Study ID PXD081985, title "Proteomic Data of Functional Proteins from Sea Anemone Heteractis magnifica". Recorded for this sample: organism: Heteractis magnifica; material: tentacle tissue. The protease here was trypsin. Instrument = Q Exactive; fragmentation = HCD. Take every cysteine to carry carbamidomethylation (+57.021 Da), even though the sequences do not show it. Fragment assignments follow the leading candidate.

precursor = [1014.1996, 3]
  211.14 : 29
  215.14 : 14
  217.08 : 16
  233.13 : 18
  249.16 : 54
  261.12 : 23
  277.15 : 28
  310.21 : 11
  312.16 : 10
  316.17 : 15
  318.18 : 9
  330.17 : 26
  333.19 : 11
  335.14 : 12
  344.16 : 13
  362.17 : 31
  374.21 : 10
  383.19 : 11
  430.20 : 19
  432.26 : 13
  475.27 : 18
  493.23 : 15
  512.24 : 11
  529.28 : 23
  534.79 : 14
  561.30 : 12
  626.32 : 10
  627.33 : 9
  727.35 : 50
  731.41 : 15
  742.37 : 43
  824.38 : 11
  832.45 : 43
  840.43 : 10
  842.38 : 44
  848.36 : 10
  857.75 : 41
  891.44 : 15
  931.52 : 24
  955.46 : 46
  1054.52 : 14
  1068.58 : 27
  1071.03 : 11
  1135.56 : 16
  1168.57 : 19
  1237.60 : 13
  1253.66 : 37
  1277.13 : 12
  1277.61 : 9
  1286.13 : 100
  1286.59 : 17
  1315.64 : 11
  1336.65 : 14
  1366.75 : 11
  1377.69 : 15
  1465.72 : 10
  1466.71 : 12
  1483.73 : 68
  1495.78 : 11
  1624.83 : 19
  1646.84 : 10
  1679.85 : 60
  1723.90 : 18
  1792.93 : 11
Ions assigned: 318.18 y3, 727.35 y8, 842.38 y9, 955.46 y10, 1054.52 y11, 1168.57 y12, 1315.64 y13, 1483.73 y15, 742.37 y15 2+, 1679.85 y17, 840.43 y17 2+, 1792.93 y18, 277.15 b2, 493.23 b4, 1135.56 b11, 1465.72 y15-H2O, 1466.71 y15-NH3, 249.16 a2, 310.21 internal LPV, 312.16 internal ISE-H2O, 316.17 internal PAF, 330.17 internal ISE, 529.28 internal PAFNV
Proposed peptide: YISELAGNSTVILPVPAFNVIN(+0.98)GGSHAGNK, strong
Modifications: deamidation on N22
Precursor error: +3.4 ppm
Bond coverage: 13 of 29
Neutral mass: 3039.577 Da
Order not shown by the fragments: Y1-I2, S3-E4, L5-V11, P14-V15, P16-A17, G23-A27, G28-K30